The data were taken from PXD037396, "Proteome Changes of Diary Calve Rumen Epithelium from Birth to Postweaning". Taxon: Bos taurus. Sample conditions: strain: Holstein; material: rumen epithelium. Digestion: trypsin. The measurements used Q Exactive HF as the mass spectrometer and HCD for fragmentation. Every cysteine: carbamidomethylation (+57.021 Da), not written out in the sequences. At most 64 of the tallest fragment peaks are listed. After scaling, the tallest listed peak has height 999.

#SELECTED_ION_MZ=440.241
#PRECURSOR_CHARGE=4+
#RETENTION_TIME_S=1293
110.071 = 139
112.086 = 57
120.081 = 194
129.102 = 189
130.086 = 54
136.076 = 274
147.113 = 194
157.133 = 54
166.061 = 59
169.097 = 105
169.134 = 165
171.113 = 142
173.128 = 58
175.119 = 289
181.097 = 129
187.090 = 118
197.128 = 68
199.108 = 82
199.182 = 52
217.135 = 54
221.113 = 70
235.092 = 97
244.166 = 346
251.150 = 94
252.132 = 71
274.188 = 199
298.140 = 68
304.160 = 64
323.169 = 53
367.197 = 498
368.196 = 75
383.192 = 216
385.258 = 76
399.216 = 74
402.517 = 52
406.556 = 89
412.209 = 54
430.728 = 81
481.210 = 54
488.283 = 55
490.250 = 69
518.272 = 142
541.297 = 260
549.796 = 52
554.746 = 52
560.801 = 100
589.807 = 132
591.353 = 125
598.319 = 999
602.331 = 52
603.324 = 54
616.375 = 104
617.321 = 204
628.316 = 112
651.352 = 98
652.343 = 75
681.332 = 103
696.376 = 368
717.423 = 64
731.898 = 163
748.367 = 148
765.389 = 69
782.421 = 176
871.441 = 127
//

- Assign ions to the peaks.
  y1 +R 175.119
y2 +E 304.160
y3(2+) +H 221.113
y7 871.441
y9(2+) +AR 549.796
y10(2+) +P 598.319
y10(3+) 399.216
y12(2+) +PV 696.376
y13(2+) +A 731.898
y14(2+) +T 782.421
b4 367.197
y10-NH3(2+) 589.807
Imm-H 110.071
Imm-R-NH3 112.086
Imm-F 120.081

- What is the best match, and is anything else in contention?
  PPTAPVPARPVSFHER
Estimated confidence: confident, 99%

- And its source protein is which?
  Plakophilin-3 (PKP3, Q08DQ0), residues 151 to 166.

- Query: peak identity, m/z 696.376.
  Peak at m/z 696.376, assigned y12(2+): the last 12 residues (PVPARPVSFHER), charge 2+.